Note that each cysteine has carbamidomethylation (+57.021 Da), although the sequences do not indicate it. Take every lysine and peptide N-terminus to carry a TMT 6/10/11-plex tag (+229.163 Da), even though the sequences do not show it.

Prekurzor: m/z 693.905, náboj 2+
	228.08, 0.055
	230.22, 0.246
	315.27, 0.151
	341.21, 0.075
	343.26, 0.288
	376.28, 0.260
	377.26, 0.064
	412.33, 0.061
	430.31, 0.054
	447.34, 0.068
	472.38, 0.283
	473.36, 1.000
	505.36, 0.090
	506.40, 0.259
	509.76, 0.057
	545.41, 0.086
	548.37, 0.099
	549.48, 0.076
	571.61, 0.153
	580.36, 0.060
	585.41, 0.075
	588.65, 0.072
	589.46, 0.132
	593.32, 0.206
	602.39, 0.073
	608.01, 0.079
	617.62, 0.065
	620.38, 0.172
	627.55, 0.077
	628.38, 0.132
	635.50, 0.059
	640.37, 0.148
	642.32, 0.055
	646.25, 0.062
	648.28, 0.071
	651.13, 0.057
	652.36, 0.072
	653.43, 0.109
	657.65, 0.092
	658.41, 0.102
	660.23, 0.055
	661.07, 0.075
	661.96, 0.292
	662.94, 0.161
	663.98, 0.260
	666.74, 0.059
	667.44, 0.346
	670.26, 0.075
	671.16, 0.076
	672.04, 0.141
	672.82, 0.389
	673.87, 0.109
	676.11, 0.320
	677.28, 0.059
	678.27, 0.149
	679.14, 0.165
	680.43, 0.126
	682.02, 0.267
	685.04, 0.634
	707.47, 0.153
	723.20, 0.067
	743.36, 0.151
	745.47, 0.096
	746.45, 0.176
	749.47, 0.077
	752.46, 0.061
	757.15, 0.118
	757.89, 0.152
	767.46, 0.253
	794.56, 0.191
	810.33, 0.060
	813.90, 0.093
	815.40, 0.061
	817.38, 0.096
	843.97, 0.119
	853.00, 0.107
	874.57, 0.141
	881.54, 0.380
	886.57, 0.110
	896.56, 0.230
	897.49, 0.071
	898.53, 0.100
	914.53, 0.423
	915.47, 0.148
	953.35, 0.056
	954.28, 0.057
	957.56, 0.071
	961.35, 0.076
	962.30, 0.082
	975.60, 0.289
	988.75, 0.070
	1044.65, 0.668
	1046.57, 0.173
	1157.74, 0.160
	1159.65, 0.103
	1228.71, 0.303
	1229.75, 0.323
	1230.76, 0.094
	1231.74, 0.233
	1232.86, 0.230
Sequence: IYSSSFPK
How sure: confident
Backbone bonds with an ion: 7 of 7; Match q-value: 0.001; Taxon: Homo sapiens; Neutral mass: 1385.795 Da; Stretches of unproven order: none
Annotated peaks: 315.27 a1, 343.26 b1, 376.28 y1, 377.26 y1 M+1, 473.36 y2, 506.40 b2, 593.32 b3, 602.39 y3-H2O, 620.38 y3, 680.43 b4, 685.04 p-H2O^2, 707.47 y4, 749.47 b5-H2O, 767.46 b5, 794.56 y5, 881.54 y6, 886.57 a6, 896.56 b6-H2O, 897.49 b6-H2O M+1, 914.53 b6, 915.47 b6 M+1, 1044.65 y7

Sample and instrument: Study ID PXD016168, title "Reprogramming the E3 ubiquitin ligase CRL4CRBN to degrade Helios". Species of origin: Homo sapiens. Enzymatic digestion was performed using trypsin. Acquired on Orbitrap Fusion Lumos with CID. MS2 resolution: low (0.5 m/z tolerance).